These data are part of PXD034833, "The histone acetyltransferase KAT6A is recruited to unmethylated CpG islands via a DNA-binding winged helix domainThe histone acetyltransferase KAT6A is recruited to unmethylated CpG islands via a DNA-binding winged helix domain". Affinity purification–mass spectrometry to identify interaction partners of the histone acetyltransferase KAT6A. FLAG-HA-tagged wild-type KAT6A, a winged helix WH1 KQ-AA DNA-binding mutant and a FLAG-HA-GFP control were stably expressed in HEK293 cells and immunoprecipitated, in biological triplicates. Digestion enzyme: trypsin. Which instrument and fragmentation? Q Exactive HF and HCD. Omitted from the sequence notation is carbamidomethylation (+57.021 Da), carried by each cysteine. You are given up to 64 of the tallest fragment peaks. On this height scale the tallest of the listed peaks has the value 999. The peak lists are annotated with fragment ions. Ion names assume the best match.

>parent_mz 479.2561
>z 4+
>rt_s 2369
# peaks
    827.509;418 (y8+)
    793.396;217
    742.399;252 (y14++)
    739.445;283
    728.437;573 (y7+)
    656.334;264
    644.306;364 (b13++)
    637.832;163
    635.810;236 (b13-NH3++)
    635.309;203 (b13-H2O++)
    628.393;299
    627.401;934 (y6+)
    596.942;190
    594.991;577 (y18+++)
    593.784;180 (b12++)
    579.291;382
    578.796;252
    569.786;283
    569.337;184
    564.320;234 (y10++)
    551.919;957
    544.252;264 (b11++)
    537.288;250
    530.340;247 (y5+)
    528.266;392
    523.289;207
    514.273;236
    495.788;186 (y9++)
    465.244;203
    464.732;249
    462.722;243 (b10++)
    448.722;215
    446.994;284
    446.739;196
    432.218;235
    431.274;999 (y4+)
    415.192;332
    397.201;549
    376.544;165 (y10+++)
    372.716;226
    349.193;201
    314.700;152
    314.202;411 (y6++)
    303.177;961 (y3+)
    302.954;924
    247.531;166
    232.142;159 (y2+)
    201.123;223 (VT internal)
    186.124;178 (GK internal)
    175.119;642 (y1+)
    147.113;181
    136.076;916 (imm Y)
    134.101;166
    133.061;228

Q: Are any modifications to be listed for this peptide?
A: Modifications to report: none.

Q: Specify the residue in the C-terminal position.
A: Arginine, written R.

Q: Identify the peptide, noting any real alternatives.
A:
1) MGGGKGAIDHYVTPVKAGR (prob. 0.99)

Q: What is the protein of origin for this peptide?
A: Large ribosomal subunit protein uL16m (MRPL16, Q9NX20), residues 140 to 158.

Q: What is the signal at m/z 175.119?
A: m/z 175.119 = y1+; the last residue (R), charge 1+.

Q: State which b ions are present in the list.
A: b10, b11, b12 and b13.